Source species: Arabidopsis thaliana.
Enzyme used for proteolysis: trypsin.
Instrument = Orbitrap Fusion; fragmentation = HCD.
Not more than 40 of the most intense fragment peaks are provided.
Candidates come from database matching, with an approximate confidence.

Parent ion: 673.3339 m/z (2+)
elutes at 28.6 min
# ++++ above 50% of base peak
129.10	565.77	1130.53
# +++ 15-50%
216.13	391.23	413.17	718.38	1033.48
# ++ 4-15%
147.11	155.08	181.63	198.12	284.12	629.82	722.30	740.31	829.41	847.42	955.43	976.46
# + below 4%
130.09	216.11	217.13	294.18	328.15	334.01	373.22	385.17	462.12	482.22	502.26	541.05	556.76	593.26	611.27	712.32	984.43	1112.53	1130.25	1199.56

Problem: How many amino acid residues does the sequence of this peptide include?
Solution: The peptide has 12 residues.

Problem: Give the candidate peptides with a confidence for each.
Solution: SKPGEEPTEPFK (99%)

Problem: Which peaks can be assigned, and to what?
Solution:
y(1)-H2O: 129.10
y(1)-NH3: 130.09
y(1): 147.11
internal-PG: 155.08
b(2)-H2O: 198.12
b(2): 216.13
internal-PGE: 284.12
y(2): 294.18
y(3)-H2O: 373.22
y(3): 391.23
internal-PGEE: 413.17
b(5)-NH3: 482.22
y(4)-H2O: 502.26
y(10)-H2O²⁺: 556.76
y(10)²⁺: 565.77
b(6)-NH3: 611.27
y(11)²⁺: 629.82
y(6): 718.38
y(7)-H2O: 829.41
y(7): 847.42
b(9): 955.43
y(8): 976.46
y(9): 1033.48
y(10)-H2O: 1112.53
y(10): 1130.53
b(11): 1199.56

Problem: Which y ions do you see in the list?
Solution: y1, y2, y3, y6, y7, y8, y9, y10 and y11.

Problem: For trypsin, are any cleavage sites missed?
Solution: None present.

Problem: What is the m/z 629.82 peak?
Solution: The signal at m/z 629.82 corresponds to y(11)²⁺, namely the last 11 residues (KPGEEPTEPFK), charge 2+.